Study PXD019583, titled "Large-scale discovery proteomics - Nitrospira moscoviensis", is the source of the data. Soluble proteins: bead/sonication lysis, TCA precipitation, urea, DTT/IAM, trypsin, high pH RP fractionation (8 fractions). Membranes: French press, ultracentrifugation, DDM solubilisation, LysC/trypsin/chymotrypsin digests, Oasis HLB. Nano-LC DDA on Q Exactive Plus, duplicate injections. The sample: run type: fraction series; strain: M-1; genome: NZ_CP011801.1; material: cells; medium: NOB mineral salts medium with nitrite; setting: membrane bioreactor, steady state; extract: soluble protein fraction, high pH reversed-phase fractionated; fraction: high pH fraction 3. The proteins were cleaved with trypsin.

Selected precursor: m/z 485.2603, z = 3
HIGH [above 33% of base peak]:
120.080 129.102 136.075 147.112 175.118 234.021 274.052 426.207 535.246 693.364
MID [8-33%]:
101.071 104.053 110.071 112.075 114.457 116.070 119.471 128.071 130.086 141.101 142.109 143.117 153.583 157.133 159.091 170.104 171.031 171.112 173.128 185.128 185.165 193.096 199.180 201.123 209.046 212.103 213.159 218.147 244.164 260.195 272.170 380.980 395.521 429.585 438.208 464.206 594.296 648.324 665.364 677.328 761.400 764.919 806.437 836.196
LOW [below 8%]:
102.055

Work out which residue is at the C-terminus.
It is arginine (R).

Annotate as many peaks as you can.
y1+ +R = 175.12, y4+ +SSD = 464.21, y5+ +A = 535.25, y6+ +I = 648.32, y7+ +L = 761.40, b4+ = 426.21, b6+ +PA = 594.30, b7+ +V = 693.36, b8+ +L = 806.44, a7+ = 665.36

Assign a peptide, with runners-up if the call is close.
RPGDPAVLIASSDR (prob. 99%)

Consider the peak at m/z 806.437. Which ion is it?
m/z: 806.437 | Ion: b8+ | Description: the first 8 residues (RPGDPAVL), charge 1+

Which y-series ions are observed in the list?
y1, y4, y5, y6 and y7.

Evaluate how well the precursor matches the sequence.
Using the theoretical m/z of 485.2634, one obtains an error of -6.5 ppm.